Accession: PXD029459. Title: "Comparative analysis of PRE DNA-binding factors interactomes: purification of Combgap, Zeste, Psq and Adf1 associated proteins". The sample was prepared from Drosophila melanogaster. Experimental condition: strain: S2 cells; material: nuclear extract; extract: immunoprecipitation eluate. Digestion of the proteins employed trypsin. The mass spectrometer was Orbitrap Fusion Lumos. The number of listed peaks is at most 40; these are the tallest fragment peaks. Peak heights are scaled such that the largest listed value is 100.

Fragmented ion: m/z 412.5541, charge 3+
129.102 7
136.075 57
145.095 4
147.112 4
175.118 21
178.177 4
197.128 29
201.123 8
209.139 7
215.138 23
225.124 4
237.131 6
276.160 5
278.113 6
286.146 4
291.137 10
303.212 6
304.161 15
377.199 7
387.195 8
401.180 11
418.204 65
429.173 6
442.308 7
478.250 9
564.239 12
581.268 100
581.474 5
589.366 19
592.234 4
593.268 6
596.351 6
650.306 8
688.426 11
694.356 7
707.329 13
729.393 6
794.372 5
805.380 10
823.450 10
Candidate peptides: unknown
Observed mass: 1234.640 Da